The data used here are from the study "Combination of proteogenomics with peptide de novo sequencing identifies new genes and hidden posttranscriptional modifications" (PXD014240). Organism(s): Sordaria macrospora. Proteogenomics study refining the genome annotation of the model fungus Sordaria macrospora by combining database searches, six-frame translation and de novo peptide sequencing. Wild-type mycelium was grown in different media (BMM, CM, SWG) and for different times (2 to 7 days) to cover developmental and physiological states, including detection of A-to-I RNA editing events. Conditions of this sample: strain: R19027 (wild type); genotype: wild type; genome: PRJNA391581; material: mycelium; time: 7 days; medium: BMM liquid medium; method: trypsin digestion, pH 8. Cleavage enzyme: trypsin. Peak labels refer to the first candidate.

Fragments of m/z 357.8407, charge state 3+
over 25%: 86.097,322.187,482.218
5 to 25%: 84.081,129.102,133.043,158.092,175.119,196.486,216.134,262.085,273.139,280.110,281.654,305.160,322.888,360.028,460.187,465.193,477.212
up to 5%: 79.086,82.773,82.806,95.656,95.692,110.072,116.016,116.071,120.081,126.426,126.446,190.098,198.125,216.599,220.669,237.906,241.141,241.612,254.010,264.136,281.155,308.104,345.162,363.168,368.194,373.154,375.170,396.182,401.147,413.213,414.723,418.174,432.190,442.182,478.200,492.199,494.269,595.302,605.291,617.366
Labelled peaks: 175.119: y1 +R, 322.187: y2 +F, 482.218: y3 +C(cam), 241.612: y3++, 595.302: y4 +I, 216.134: b2 +SK, 363.168: b3 +M(ox), 477.212: b4 +N, 158.092: y1-NH3, 305.160: y2-NH3, 465.193: y3-NH3, 198.125: b2-H2O, 345.162: b3-H2O, 413.213: b4-CH4SO, 460.187: b4-NH3, 262.085: internal M(ox)N, 280.110: internal C(cam)F-CO, 308.104: internal C(cam)F, 375.170: internal M(ox)NI, 84.081: imm. K-NH3, 86.097: imm. L/I, 120.081: imm. F, 133.043: imm. C(cam)
Interpretation: SKM(ox)NIC(cam)FR (0.99)
Molecular formula: C44H74N14O13S2
Precursor mass error: +0.1 ppm
Share of listed intensity explained: 75%
Cleavages seen: 6 of 7
Protein's organism: Sordaria macrospora
Neutral mass: 1070.500 Da